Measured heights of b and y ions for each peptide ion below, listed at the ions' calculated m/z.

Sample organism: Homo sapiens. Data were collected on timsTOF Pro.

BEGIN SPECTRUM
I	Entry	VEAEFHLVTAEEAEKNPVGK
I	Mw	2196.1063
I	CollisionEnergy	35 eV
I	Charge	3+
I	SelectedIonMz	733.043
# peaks
[576.266 44] [b(5)],
[636.825 81] [y(12)++],
[686.359 100] [y(13)++],
[713.325 48] [b(6)],
[771.436 56] [y(7)],
[826.409 46] [b(7)],
[842.473 44] [y(8)],
[925.478 46] [b(8)],
[949.486 83] [y(17)++],
[985.005 70] [y(18)++]
END SPECTRUM

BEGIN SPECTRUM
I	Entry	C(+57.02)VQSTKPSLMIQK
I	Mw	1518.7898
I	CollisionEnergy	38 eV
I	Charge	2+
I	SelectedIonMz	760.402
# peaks
[388.165 80] [b(3)],
[388.255 100] [y(3)],
[475.197 63] [b(4)],
[519.296 62] [y(4)],
[576.245 46] [b(5)],
[704.340 42] [b(6)],
[816.465 56] [y(7)],
[944.560 57] [y(8)],
[1001.508 29] [b(9)],
[1045.607 37] [y(9)],
[1132.549 17] [b(10)],
[1260.698 78] [y(11)]
END SPECTRUM

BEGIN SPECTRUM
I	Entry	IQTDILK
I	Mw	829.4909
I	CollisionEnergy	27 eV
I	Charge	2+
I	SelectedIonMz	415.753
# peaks
[260.197 50] [y(2)],
[373.281 32] [y(3)],
[458.225 100] [b(4)],
[488.308 51] [y(4)],
[571.309 44] [b(5)],
[589.356 51] [y(5)],
[684.393 33] [b(6)],
[717.414 81] [y(6)]
END SPECTRUM

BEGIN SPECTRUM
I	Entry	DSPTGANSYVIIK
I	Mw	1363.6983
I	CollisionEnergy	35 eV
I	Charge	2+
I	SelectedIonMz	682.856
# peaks
[260.197 30] [y(2)],
[373.281 62] [y(3)],
[401.167 80] [b(4)],
[458.188 17] [b(5)],
[472.349 62] [y(4)],
[529.225 27] [b(6)],
[635.413 29] [y(5)],
[722.445 33] [y(6)],
[836.488 25] [y(7)],
[907.525 29] [y(8)],
[964.546 100] [y(9)],
[992.432 17] [b(10)],
[1065.594 63] [y(10)],
[1105.516 36] [b(11)],
[1162.647 50] [y(11)]
END SPECTRUM

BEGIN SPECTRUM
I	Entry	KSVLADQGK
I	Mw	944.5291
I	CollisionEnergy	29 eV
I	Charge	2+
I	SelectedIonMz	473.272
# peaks
[447.220 39] [y(4)],
[518.257 50] [y(5)],
[614.351 100] [b(6)],
[631.341 81] [y(6)],
[730.409 81] [y(7)],
[799.431 49] [b(8)],
[817.441 46] [y(8)]
END SPECTRUM

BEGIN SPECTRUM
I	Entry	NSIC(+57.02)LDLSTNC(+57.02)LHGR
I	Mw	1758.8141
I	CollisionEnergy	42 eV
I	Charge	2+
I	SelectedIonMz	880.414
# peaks
[202.082 90] [b(2)],
[315.166 57] [b(3)],
[369.199 100] [y(3)],
[475.197 81] [b(4)],
[642.314 52] [y(5)],
[703.308 57] [b(6)],
[756.357 34] [y(6)],
[816.392 24] [b(7)],
[857.405 34] [y(7)],
[903.424 56] [b(8)],
[944.437 33] [y(8)],
[1057.521 32] [y(9)],
[1172.548 36] [y(10)],
[1278.545 45] [b(11)],
[1285.632 92] [y(11)],
[1445.662 90] [y(12)],
[1528.688 39] [b(13)]
END SPECTRUM

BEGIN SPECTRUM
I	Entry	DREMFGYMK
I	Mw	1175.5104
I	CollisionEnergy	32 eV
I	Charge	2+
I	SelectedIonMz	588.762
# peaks
[272.135 25] [b(2)],
[441.217 43] [y(3)],
[532.218 42] [b(4)],
[645.307 23] [y(5)],
[679.287 26] [b(5)],
[736.308 37] [b(6)],
[776.347 48] [y(6)],
[899.372 100] [b(7)],
[905.390 52] [y(7)],
[1030.412 24] [b(8)]
END SPECTRUM